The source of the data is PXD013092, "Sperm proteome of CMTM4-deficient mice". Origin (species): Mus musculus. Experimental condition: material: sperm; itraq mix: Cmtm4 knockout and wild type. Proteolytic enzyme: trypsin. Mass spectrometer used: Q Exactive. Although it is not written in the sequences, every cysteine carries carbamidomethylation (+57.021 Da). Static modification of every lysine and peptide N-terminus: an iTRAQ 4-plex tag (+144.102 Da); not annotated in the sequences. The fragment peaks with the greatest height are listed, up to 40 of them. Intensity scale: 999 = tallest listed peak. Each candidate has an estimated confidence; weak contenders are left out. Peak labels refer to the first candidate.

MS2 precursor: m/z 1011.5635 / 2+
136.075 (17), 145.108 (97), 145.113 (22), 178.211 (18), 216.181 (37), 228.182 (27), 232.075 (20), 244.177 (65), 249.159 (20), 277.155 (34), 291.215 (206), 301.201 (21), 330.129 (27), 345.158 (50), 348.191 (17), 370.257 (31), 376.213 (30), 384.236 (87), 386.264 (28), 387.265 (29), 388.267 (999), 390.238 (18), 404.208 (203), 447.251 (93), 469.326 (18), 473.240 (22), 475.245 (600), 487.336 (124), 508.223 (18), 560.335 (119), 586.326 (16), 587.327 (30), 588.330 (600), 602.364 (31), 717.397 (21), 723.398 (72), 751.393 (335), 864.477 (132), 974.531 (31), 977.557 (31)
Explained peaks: {"136.075": "Y immonium", "145.108": "tag ion", "216.181": "a1", "232.075": "internal-CA", "244.177": "b1", "249.159": "internal-LY-28", "277.155": "internal-LY", "291.215": "y1", "330.129": "internal-VDD", "345.158": "internal-CAL", "348.191": "internal-ALY", "370.257": "y2-18", "376.213": "a2", "388.267": "y2", "390.238": "internal-LYI", "404.208": "b2", "447.251": "a3", "469.326": "y3-18", "475.245": "b3", "487.336": "y3", "508.223": "internal-CALY", "560.335": "a4", "588.330": "b4", "602.364": "y4", "717.397": "y5", "723.398": "a5", "751.393": "b5", "864.477": "b6", "974.531": "y8", "977.557": "b7"}
Interpretation: VCALYILAGTVDDVPK [99%]
Error: +0.7 ppm; Intensity explained: 93%; Bond coverage: 13 of 15; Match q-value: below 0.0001; Neutral mass: 2021.112 Da; Residues the ladder does not order: G9-V11